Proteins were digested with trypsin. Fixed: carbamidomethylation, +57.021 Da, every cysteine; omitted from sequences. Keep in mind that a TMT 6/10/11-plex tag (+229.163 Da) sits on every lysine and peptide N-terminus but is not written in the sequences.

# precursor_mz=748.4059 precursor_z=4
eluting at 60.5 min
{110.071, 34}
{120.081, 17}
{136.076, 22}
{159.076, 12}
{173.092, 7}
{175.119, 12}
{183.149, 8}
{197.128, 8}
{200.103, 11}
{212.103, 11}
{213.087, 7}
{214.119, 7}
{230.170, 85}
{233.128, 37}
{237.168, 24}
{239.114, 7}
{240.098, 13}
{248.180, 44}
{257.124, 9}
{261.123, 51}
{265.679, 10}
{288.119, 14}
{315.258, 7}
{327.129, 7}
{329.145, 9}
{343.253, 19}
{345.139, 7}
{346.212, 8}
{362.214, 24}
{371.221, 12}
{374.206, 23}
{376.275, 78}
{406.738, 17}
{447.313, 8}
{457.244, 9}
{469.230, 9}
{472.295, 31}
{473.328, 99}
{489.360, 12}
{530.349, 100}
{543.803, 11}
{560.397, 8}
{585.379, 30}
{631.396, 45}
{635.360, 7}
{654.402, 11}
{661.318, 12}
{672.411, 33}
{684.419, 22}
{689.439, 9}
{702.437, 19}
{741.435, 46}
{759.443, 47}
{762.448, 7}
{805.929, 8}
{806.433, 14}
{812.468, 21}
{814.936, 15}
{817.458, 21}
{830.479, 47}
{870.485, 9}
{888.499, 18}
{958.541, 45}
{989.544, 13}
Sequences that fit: {"IELSSAQQTDVNLPYITADATGPK": 0.99}
Chemical formula: C126[13C]8H218N30[15N]2O44 | Error: -2.3 ppm | Explained intensity: 77% | Backbone bonds with an ion: 15 of 23 | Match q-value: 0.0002 | Order taken from the database: Q8-I16
Fragment annotation:
136.076 → imm(Y)
159.076 → int(SA)
173.092 → int(TA)
200.103 → int(AQ)
214.119 → int(VN)
230.170 → tag ion
233.128 → int(PY-28)
237.168 → y2(2+)
257.124 → int(QQ)
261.123 → int(PY)
265.679 → y3(2+)
288.119 → int(TAD)
315.258 → a1
327.129 → int(QTD-18)
329.145 → int(DVN)
343.253 → b1
345.139 → int(QTD)
374.206 → int(LPY)
376.275 → y1
472.295 → b2
473.328 → y2
530.349 → y3
585.379 → b3
631.396 → y4
654.402 → b4-18
661.318 → int(PYITAD)
672.411 → b4
684.419 → y5-18
702.437 → y5
741.435 → b5-18
759.443 → b5
812.468 → b6-18
817.458 → y6
830.479 → b6
870.485 → y7-18
888.499 → y7
958.541 → b7
989.544 → y8